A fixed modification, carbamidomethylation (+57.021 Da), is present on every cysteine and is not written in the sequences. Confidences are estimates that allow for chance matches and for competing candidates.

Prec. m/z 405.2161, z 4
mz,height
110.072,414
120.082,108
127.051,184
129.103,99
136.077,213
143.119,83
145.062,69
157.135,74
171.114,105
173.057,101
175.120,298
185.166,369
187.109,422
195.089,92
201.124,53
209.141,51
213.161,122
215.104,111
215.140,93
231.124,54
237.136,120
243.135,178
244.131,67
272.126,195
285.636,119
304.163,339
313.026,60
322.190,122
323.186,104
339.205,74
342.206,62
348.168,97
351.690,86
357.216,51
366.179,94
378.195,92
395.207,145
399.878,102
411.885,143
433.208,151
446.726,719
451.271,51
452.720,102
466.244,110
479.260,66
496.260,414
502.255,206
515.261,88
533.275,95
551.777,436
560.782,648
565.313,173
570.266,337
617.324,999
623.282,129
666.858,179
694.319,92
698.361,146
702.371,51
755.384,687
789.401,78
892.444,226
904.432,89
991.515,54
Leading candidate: LGDVIEVHGKHEER - firm, 99%
Modifications: none; Formula: C69H112N22O23; Calculated monoisotopic mass: 1616.8271 Da; Error: +5.1 ppm; From protein: Alpha-crystallin B chain (CRYAB, P02511); Neutral mass: 1616.835 Da
Explained peaks: 617.324 [y10^2+], 446.726 [y7^2+], 755.384 [y6], 560.782 [y9^2+], 551.777 [y9-H2O^2+], 187.109 [int(DV-CO)], 110.072 [imm H], 496.260 [y8^2+], 185.166 [int(VI-CO)], 304.163 [y2], 570.266 [y4], 175.120 [y1], 892.444 [y7], 502.255 [y13^3+], 272.126 [int(GDV)], 666.858 [y11^2+], 243.135 [int(IE)], 433.208 [y3], 698.361 [y5], 395.207 [int(KHE)], 411.885 [y10^3+], 213.161 [int(VI)], 237.136 [int(VH)], 285.636 [y4^2+], 215.104 [int(DV)], 171.114 [b2], 323.186 [int(HGK)], 173.057 [int(GD)], 348.168 [int(EVH-H2O)], 366.179 [int(EVH)], 215.140 [int(IE-CO)], 378.195 [y6^2+], 195.089 [int(HG)], 143.119 [a2], 145.062 [int(GD-CO)], 342.206 [int(VIE)], 991.515 [y8], 209.141 [int(VH-CO)]

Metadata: Taxonomy: Homo sapiens. Which fragmentation method? HCD.